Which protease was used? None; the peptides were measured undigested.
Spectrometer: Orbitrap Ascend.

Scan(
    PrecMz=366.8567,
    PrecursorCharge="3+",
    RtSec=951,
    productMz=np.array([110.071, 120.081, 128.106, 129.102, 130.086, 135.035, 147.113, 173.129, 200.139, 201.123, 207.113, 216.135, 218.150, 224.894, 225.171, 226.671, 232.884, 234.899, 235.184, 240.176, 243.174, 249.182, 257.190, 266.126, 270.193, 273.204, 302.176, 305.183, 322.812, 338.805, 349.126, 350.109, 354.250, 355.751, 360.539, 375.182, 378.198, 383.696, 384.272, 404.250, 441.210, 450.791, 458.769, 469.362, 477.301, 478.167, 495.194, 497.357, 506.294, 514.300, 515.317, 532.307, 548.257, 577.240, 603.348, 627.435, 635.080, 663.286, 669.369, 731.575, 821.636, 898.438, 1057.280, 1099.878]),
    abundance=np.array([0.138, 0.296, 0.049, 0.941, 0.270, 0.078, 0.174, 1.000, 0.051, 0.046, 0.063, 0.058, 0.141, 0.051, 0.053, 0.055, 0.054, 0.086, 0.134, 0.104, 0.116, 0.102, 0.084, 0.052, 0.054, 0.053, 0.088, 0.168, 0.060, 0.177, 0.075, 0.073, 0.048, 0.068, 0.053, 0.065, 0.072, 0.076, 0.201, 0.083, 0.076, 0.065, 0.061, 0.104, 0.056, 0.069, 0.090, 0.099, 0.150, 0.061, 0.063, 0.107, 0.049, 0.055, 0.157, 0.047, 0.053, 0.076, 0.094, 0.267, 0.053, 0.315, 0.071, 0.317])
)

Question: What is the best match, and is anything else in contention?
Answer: SLDNHQVSAK (99%)

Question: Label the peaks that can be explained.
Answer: 173.129 -> a2 | 129.102 -> y1-H2O | 898.438 -> y8 | 130.086 -> y1-NH3 | 147.113 -> y1 | 305.183 -> y3 | 218.150 -> y2 | 110.071 -> imm(H) | 532.307 -> y5 | 669.369 -> y6 | 495.194 -> int. DNHQ | 404.250 -> y4 | 441.210 -> b8++ | 383.696 -> y7-NH3++ | 514.300 -> y5-H2O | 200.139 -> y2-H2O | 201.123 -> b2

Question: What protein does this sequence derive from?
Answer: Pre-mRNA-processing factor 17 (CDC40, O60508), residues 142 to 151.

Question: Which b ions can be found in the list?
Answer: b2 and b8.

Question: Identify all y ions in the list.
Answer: y1, y2, y3, y4, y5, y6 and y8.

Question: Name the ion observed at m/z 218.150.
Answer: That's y2 at m/z 218.150, in other words the last 2 residues (AK), charge 1+.